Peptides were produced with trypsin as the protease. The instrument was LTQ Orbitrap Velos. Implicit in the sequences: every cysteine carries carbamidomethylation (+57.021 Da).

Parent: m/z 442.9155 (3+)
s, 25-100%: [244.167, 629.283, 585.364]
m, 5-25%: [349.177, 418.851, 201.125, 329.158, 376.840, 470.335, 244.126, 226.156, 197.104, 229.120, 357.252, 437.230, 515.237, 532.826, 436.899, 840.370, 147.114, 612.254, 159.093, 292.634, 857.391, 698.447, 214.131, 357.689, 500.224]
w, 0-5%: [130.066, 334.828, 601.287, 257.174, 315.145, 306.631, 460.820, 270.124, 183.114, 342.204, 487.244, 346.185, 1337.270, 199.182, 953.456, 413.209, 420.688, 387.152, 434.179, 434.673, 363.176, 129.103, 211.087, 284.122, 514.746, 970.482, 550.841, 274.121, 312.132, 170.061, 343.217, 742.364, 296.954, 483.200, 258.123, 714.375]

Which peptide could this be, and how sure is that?
1. GRDWNIDLIPK: 0.99

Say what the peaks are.
y1-H2O 129.10
y1 147.11
immonium W 159.09
b2-NH3 197.10
int(ID-CO) 201.13
b2 214.13
y2-H2O 226.16
int(ID) 229.12
y2 244.17
b4²⁺ 258.12
b5-NH3²⁺ 306.63
b3-NH3 312.13
b5²⁺ 315.15
b3 329.16
int(IDL) 342.20
y3 357.25
b6-NH3²⁺ 363.18
b7-NH3²⁺ 420.69
y4 470.34
a4 487.24
b4 515.24
y5 585.36
a5 601.29
b5-NH3 612.25
b5 629.28
y6 698.45
a6 714.38
b6 742.36
b7-NH3 840.37
b7 857.39
b8-NH3 953.46
b8 970.48